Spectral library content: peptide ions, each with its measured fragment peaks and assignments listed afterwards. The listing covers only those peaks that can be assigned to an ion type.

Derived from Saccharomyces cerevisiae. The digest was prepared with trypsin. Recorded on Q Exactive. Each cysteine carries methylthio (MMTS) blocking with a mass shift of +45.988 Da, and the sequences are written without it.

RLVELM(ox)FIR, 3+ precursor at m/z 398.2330
#1 {84.045, 15%} <imm(E-H2O)>
#2 {86.097, 87%} <imm(L/I)>
#3 {102.055, 19%} <imm(E)>
#4 {112.087, 5%} <imm(R-NH3)>
#5 {120.081, 24%} <imm(F)>
#6 {157.108, 5%} <y1-H2O>
#7 {158.092, 4%} <y1-NH3>
#8 {175.119, 35%} <y1>
#9 {218.138, 3%} <y3++>
#10 {233.164, 10%} <int(FI-CO)>
#11 {242.197, 6%} <a2>
#12 {253.164, 3%} <b2-NH3>
#13 {259.657, 11%} <y4-CH4SO++>
#14 {261.158, 3%} <int(FI)>
#15 {270.192, 21%} <b2>
#16 {283.143, 3%} <y4-NH3++>
#17 {288.202, 21%} <y2>
#18 {291.657, 1%} <y4++>
#19 {341.265, 14%} <a3>
#20 {369.260, 41%} <b3>
#21 {376.899, 14%} <precursor-CH4SO+++>
#22 {418.242, 3%} <y3-NH3>
#23 {435.270, 80%} <y3>
#24 {470.307, 20%} <a4>
#25 {480.294, 5%} <b4-H2O>
#26 {481.278, 4%} <b4-NH3>
#27 {498.302, 100%} <b4>
#28 {501.280, 5%} <b8-NH3++>
#29 {518.307, 43%} <y4-CH4SO>
#30 {564.291, 1%} <y4-H2O>
#31 {582.304, 23%} <y4>
#32 {583.391, 12%} <a5>
#33 {593.374, 15%} <b5-H2O>
#34 {611.385, 44%} <b5>
#35 {631.394, 8%} <y5-CH4SO>
#36 {695.392, 4%} <y5>
#37 {758.417, 3%} <b6>
#38 {760.430, 3%} <y6-CH4SO>
Probability correct: 0.99

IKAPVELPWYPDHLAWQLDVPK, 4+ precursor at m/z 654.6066
#1 {197.128, 13%} <b4-NH3++>
#2 {226.154, 19%} <y2-H2O>
#3 {242.186, 7%} <b2>
#4 {244.165, 100%} <y2>
#5 {268.165, 5%} <int(APV)>
#6 {313.222, 6%} <b3>
#7 {326.170, 23%} <int(PVE)>
#8 {343.234, 22%} <y3>
#9 {350.145, 14%} <int(PDH)>
#10 {357.176, 7%} <int(QLD)>
#11 {393.248, 6%} <b4-NH3>
#12 {397.206, 17%} <int(APVE)>
#13 {439.255, 16%} <int(PVEL)>
#14 {447.201, 22%} <int(PWY)>
#15 {458.261, 9%} <y4>
#16 {463.229, 9%} <int(PDHL)>
#17 {509.344, 5%} <b5>
#18 {534.264, 10%} <int(PDHLA)>
#19 {543.256, 6%} <int(WQLD)>
#20 {571.344, 10%} <y5>
#21 {603.828, 8%} <y10++>
#22 {620.380, 5%} <b6-H2O>
#23 {621.361, 5%} <b6-NH3>
#24 {622.316, 8%} <y15+++>
#25 {638.386, 46%} <b6>
#26 {659.280, 8%} <int(PWYPD)>
#27 {699.403, 9%} <y6>
#28 {709.873, 24%} <y12++>
#29 {720.340, 6%} <int(PDHLAW)>
#30 {723.474, 4%} <a7>
#31 {751.470, 28%} <b7>
#32 {791.404, 22%} <y13++>
#33 {796.341, 7%} <int(PWYPDH)>
#34 {884.433, 7%} <y14++>
#35 {885.476, 22%} <y7>
#36 {932.968, 12%} <y15++>
#37 {956.517, 30%} <y8>
#38 {1069.608, 11%} <y9>
#39 {1206.662, 6%} <y10>
#40 {1321.672, 4%} <y11>
#41 {1418.737, 26%} <y12>
#42 {1581.791, 4%} <y13>
Probability correct: 0.99

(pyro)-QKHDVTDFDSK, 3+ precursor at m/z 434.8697
#1 {110.071, 18%} <imm(H)>
#2 {120.081, 91%} <imm(F)>
#3 {129.102, 100%} <y1-H2O>
#4 {147.112, 20%} <y1>
#5 {175.087, 17%} <y3++>
#6 {234.144, 81%} <y2>
#7 {246.612, 19%} <b4++>
#8 {492.220, 31%} <b4>
#9 {496.239, 30%} <y4>
#10 {611.271, 28%} <y5>
Probability correct: 0.99